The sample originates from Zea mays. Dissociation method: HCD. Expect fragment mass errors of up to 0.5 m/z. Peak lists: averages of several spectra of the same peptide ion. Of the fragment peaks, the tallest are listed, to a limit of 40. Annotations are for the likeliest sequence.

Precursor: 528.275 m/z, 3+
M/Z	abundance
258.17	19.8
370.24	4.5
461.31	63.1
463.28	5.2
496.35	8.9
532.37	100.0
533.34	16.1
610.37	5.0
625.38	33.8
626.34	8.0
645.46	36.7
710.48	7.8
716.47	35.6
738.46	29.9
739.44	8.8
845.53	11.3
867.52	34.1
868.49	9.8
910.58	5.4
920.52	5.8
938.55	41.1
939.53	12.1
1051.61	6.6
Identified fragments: 461.31 is y4 | 532.37 is y5 +A | 645.46 is y6 +L | 716.47 is y7 +A | 845.53 is y8 +E | 496.35 is b4 | 625.38 is b5 +E | 738.46 is b6 +L | 867.52 is b7 +E | 938.55 is b8 +A | 1051.61 is b9 +L | 920.52 is b8-H2O | 910.58 is a8 | 258.17 is y2-H2O or b2-H2O | 533.34 is y5 iso1 | 626.34 is b5 iso1 | 739.44 is b6 iso1 | 868.49 is b7 iso1 | 939.53 is b8 iso1
Call: KFGYELEALAGQEK (0.99)
Chemical formula: C72H111N17O23; Matched intensity: 96%; Cleavages seen: 7 of 13; Residues whose order the peaks leave open: K1-Y4, G11-K14